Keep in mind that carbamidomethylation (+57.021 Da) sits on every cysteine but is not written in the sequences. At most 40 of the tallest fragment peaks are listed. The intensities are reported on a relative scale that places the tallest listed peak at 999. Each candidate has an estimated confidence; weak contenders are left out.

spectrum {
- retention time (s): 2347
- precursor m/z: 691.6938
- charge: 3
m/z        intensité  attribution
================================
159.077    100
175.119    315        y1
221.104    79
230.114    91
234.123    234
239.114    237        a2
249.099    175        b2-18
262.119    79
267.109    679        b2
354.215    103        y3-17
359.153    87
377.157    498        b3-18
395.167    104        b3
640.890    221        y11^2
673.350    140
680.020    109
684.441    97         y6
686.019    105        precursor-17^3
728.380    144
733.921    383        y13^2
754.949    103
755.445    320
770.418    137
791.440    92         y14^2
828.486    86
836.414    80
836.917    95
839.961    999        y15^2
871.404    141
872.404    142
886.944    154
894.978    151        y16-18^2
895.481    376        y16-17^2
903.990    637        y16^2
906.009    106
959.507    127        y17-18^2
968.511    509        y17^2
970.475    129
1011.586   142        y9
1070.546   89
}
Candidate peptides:
1. HEQPDADRLPTELTVPVR - 99%
Formula: C89H145N27O30; Calculated mass: 2072.0651 Da; Explained intensity: 69%; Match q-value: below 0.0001; Neutral mass: 2072.060 Da; Residues the ladder does not order: A6-D7, R8-L9, P10-E12, L13-V17

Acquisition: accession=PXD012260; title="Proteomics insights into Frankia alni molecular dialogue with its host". In terms of species, the sample is from Frankia alni ACN14a. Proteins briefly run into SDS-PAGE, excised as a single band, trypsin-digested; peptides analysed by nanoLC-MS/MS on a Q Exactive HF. Sample details: strain: ACN14a. The protease used was trypsin.